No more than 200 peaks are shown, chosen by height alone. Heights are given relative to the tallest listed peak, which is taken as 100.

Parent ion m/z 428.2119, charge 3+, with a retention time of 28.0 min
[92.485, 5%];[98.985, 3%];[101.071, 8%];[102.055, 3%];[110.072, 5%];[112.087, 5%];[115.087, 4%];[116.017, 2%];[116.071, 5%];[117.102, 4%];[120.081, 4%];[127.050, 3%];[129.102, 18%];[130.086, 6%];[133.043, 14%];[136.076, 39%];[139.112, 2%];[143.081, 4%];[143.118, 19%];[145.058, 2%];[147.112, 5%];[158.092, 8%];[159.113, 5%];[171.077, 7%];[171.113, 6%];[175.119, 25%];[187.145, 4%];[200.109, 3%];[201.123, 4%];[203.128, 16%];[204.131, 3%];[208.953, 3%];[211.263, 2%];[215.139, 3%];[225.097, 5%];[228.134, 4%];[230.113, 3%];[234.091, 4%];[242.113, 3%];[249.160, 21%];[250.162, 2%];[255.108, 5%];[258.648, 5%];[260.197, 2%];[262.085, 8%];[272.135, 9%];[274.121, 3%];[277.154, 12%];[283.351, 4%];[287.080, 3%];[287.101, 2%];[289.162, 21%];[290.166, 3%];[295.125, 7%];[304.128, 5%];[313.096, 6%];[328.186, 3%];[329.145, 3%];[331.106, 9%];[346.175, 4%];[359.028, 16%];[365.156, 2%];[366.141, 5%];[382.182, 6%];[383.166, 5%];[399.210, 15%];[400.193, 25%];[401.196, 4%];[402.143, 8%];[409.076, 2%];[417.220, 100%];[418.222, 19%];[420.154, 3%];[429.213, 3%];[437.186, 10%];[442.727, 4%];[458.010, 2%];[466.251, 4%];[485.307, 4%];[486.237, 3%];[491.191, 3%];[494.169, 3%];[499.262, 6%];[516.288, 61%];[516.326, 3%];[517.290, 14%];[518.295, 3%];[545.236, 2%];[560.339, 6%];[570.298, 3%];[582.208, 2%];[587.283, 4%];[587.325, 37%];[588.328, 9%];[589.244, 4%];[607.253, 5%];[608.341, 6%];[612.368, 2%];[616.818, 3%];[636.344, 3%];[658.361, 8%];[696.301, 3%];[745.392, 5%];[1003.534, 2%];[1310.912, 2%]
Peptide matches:
1) YIC(cam)TSAAVQNR 0.99
Monoisotopic mass: 1281.6136 Da
Mass error: +0.2 ppm
Share of listed intensity explained: 66%
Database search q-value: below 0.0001
Order taken from the database: Y1-I2
Labelled peaks:
mz,ion
417.22,y3
516.29,y4
136.08,Y immonium
587.33,y5
400.19,y3-NH3
175.12,y1
249.16,a2
289.16,y2
418.22,y3 iso1
143.12,internal AV-CO
399.21,y3-H2O
133.04,C(cam) immonium
517.29,y4 iso1
277.15,b2
437.19,b3
588.33,y5 iso1
272.14,y2-NH3
658.36,y6
158.09,y1-NH3
262.09,internal C(cam)T
101.07,Q immonium
499.26,y4-NH3
171.11,internal AV
745.39,y7
112.09,R-NH3 immonium
607.25,b5-H2O
258.65,y4++
401.20,y3-NH3 iso1
143.08,internal AA
228.13,internal VQ
234.09,internal C(cam)T-CO
115.09,internal AA-CO
696.30,b6
570.30,y5-NH3
290.17,y2 iso1
230.11,internal SAA
274.12,internal IC(cam)
420.15,internal C(cam)TSA
518.30,y4 iso2
250.16,a2 iso1

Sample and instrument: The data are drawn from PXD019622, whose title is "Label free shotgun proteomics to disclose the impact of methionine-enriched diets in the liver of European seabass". Species sampled: Dicentrarchus labrax. Recorded for this sample: material: liver; time: 85 days of feeding. The digesting enzyme was trypsin. The instrument was Q Exactive.